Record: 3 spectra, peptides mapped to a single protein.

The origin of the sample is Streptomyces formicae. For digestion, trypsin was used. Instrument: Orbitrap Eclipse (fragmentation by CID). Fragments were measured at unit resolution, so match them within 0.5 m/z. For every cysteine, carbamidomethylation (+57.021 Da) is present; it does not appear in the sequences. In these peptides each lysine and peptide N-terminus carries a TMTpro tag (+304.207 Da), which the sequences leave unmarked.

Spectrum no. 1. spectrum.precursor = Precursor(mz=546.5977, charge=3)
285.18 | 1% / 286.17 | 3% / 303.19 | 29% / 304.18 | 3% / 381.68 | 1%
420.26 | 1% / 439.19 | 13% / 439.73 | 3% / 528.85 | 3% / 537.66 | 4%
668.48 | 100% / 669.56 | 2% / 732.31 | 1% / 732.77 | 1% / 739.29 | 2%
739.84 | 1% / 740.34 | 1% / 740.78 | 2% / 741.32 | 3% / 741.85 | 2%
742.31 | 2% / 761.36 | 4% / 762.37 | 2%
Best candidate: DRGEDQSQDQR
How sure: 0.99
Explained peaks:
ion	m/z
y2	303.19
y6	761.36
b9++	668.48
y2-NH3	286.17
b5++ or y7++	439.19

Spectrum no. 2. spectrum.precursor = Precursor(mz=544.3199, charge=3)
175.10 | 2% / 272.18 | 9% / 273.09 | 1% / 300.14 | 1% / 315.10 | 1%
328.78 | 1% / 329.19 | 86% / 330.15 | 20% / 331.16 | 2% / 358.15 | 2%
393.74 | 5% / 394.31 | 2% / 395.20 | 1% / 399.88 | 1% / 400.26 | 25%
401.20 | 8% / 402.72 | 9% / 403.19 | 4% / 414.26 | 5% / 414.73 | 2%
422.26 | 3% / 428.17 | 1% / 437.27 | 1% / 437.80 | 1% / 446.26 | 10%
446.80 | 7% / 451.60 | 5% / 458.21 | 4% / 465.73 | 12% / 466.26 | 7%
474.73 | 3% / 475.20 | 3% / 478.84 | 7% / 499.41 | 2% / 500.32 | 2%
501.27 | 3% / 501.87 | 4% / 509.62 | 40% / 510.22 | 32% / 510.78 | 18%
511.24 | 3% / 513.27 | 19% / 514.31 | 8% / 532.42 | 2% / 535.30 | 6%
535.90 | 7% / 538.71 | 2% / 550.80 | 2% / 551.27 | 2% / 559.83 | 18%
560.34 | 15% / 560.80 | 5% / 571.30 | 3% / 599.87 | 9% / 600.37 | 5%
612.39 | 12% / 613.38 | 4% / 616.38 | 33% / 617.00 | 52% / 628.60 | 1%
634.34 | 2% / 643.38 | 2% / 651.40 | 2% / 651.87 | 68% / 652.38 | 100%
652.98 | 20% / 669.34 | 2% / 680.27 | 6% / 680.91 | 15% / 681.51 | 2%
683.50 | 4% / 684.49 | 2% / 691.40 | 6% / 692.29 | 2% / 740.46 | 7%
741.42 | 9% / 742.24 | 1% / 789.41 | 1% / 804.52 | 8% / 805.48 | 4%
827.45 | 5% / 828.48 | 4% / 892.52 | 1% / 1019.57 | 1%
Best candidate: SLEGLSGAVLAGPR
How sure: 0.99
Explained peaks:
ion	m/z
y2	272.18
y3	329.19
y4	400.26
y5	513.27
y6	612.39
y7	683.50
y8	740.46
y9	827.45
y9++	414.26
y11++	499.41
b4	691.40
b5	804.52
b5++	402.72
b6++	446.26
b7++	474.73
b8	1019.57
b8++	510.22
b9++	559.83
b11++	652.38
b7-H2O++	465.73
b8-H2O++	501.27
b9-H2O++	550.80
b10++ or b3-H2O	616.38
y4 13C	401.20
y5 13C	514.31
y6 13C	613.38
y7 13C	684.49
b4 13C	692.29
b5 13C	805.48

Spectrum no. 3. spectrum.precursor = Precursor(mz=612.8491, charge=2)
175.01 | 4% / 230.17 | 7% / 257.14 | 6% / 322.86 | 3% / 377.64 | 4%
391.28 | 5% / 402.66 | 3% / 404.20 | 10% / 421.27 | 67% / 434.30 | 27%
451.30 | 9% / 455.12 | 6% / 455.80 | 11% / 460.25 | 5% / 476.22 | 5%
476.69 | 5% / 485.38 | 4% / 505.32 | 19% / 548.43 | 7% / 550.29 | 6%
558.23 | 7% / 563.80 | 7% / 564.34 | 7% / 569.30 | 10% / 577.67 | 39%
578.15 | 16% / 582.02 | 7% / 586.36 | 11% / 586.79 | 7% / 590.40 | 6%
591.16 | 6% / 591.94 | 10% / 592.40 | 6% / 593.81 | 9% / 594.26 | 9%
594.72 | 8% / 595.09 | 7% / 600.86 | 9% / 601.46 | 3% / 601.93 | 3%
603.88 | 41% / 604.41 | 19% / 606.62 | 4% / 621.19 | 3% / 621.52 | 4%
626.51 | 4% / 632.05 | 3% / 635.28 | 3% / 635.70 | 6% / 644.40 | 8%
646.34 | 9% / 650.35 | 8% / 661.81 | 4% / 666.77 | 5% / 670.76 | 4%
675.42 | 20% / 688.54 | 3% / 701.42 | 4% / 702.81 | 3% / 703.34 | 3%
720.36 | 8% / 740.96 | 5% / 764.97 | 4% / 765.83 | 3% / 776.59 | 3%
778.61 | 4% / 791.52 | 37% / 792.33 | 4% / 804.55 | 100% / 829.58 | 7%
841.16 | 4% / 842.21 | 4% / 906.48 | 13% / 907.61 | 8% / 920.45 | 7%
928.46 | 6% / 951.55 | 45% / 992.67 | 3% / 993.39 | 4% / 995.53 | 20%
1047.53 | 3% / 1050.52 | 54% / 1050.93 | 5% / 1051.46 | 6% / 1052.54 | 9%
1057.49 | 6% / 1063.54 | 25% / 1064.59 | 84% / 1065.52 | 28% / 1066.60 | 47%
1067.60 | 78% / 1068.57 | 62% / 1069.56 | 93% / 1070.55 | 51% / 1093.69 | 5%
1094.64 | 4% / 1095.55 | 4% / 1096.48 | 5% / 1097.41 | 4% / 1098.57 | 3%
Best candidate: EAVAEFVR
How sure: 0.99
Explained peaks:
ion	m/z
y3	421.27
y4	550.29
y6	720.36
y7	791.52
b1	434.30
b2	505.32
b3	604.41
b4	675.42
b5	804.55
b6	951.55
b7	1050.52
y3-NH3	404.20
b3-H2O	586.36
prec-H2O++	603.88
y7 13C	792.33

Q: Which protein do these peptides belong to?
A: L-allo-threonine aldolase (KY5_4475c, A0A291QDF4).

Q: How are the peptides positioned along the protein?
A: DRGEDQSQDQR (17-27), SLEGLSGAVLAGPR (238-251), EAVAEFVR (386-393).

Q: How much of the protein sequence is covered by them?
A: 8% coverage, from 33 of 397 residues.